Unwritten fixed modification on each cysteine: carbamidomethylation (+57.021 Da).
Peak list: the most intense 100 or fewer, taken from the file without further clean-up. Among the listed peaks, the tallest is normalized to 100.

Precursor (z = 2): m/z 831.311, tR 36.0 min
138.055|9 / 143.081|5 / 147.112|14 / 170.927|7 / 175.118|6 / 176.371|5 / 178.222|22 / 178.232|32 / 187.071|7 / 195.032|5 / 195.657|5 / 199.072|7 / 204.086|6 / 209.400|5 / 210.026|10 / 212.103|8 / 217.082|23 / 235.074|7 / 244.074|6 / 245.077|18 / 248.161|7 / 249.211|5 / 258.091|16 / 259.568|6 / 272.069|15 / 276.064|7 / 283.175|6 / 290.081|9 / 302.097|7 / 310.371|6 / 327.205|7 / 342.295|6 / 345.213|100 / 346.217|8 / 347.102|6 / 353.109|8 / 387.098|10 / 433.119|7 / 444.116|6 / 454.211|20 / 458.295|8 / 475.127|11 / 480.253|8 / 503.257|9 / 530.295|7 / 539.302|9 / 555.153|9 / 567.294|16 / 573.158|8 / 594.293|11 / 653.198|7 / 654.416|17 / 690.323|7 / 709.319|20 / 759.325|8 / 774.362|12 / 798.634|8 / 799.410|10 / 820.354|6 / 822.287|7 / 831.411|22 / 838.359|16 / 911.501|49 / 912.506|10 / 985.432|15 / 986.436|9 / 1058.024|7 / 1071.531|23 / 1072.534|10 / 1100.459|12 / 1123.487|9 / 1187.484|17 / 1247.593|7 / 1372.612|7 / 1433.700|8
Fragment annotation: 147.112 (y1 +K), 480.253 (y4 +SM(ox)V), 594.293 (y6 +GG), 709.319 (y7 +D), 838.359 (y8 +E), 985.432 (y9 +F), 1100.459 (y10 +D), 1187.484 (y11 +S), 245.077 (b2 +DE), 475.127 (b4 +DD), 530.295 (y6-CH4SO), 774.362 (y8-CH4SO), 820.354 (y8-H2O), 1123.487 (y11-CH4SO), 217.082 (a2), 302.097 (int. EDG), 433.119 (int. DDSD), 986.436 (y9 isotope)
Putative peptide: DEDDSDFEDGGSM(ox)VK
Certainty: 0.99
Alternative assignments: none
PTMs: oxidation on M13; Molecular formula: C65H96N16O33S; Share of listed intensity explained: 25%; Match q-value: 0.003; Measured neutral mass: 1660.607 Da; Specificity: one end was not made by the enzyme

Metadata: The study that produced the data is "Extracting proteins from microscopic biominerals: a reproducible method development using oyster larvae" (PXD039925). In terms of species, the sample is from Magallana hongkongensis. Sample details: material: larval shell; time: larva. Protease used: trypsin. Acquisition details: instrument Orbitrap Fusion Lumos, fragmentation HCD.